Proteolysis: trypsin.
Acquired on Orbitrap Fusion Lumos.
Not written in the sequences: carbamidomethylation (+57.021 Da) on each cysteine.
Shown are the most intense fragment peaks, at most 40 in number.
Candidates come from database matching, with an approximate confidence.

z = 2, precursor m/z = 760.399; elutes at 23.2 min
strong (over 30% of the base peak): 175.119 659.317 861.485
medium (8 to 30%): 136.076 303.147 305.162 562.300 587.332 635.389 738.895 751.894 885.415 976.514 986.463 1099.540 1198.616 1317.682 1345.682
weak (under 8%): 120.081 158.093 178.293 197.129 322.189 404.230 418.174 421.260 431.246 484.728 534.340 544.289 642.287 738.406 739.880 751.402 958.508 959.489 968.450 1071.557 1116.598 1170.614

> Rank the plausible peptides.
(-17.03)-QIYRDPETLVFR (near certain, 99%)

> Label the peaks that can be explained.
120.081 is Imm-F, 136.076 is Imm-Y, 158.093 is y1-NH3, 175.119 is y1, 197.129 is a2, 305.162 is y2-NH3, 322.189 is y2, 404.230 is y3-NH3, 421.260 is y3, 431.246 is y7 2+, 484.728 is b8-H2O 2+, 534.340 is y4, 544.289 is b4, 635.389 is y5, 642.287 is b5-NH3, 659.317 is b5, 751.402 is precursor-H2O 2+, 751.894 is precursor-NH3 2+, 861.485 is y7, 885.415 is b7, 958.508 is y8-H2O, 959.489 is y8-NH3, 968.450 is b8-H2O, 976.514 is y8, 986.463 is b8, 1071.557 is a9, 1099.540 is b9, 1170.614 is a10, 1198.616 is b10, 1317.682 is a11, 1345.682 is b11

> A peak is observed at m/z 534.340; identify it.
That peak, m/z 534.340, is y4: the last 4 residues (LVFR), charge 1+.

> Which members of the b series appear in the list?
b4, b5, b7, b8, b9, b10 and b11.